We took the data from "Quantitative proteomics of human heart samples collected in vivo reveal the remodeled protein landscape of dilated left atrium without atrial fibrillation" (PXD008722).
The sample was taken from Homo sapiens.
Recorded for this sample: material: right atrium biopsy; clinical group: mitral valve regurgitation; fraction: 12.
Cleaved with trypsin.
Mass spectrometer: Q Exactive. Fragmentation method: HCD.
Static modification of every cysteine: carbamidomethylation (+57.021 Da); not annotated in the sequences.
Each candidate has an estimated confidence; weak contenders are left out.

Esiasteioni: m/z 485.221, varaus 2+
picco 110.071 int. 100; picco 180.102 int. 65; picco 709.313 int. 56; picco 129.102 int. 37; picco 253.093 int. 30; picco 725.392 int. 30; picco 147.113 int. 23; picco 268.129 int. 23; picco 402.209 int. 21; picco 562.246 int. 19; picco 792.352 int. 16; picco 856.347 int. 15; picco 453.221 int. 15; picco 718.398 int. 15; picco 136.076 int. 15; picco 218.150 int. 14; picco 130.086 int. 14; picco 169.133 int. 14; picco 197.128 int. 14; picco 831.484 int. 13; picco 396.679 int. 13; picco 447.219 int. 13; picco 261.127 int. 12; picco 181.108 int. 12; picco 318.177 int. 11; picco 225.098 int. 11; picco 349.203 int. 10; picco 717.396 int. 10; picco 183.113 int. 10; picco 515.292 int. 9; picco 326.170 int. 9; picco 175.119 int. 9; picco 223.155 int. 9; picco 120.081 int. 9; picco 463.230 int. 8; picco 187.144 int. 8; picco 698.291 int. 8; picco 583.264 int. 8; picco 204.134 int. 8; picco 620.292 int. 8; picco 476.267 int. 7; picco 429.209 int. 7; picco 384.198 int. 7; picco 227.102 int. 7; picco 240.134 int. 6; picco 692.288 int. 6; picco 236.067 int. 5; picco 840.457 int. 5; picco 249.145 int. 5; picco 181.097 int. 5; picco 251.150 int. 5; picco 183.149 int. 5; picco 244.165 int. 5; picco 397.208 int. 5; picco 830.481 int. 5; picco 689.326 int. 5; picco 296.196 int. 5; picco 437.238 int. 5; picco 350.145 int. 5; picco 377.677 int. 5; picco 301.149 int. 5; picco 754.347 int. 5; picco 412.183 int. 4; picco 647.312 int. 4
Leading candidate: LM[Oxidation]FDENGK - confident
Chemical formula: C41H64N10O15S | Theoretical neutral mass: 968.4273 Da | From protein: Translation initiation factor IF-2, mitochondrial (MTIF2, P46199) | Location: 398-405 | Species: Homo sapiens | Order taken from the database: none
Peaks accounted for:
- y1, 147.113
- y2, 204.134
- y3, 318.177
- y4, 447.219
- y5, 562.246
- y6, 709.313
- y7, 856.347
- b2, 261.127
- y1-18, 129.102
- y1-17, 130.086
- y3-17, 301.149
- y4-18, 429.209
- y6-17, 692.288
- y7-64, 792.352
- b2-64, 197.128
- parent-64^2, 453.221
- immonium F, 120.081